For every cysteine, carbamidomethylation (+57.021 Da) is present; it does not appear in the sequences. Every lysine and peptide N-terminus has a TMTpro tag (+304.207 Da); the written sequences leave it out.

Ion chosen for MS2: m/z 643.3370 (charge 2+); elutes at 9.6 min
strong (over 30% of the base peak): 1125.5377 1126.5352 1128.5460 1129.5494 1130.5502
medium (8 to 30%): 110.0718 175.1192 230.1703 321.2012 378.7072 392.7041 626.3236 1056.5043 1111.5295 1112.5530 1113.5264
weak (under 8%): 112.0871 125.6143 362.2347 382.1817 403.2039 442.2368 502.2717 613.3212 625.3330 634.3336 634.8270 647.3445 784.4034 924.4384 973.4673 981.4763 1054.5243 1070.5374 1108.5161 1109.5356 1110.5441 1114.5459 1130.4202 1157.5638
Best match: GGGGGGHVGGGGR
Certainty: 99%
Calculated mass: 1284.6608 Da; Precursor mass error: -1.0 ppm; Bond coverage: 6 of 12; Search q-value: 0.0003; Neutral mass: 1284.659 Da
Labelled peaks: 110.0718 imm(H) | 112.0871 imm(R-NH3) | 175.1192 y1 | 362.2347 b1 | 392.7041 b7^2 | 403.2039 y5 | 442.2368 b8^2 | 502.2717 y6 | 634.3336 prec-H2O^2 | 634.8270 prec-NH3^2 | 647.3445 b6 | 784.4034 b7 | 924.4384 y12 | 1054.5243 b11

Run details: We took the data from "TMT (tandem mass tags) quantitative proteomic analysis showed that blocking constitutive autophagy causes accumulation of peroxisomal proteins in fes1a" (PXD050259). Source organism: Arabidopsis thaliana. Sample conditions: material: seedlings; medium: MS solid medium. Proteins were proteolysed with trypsin. Measured on Q Exactive HF (HCD).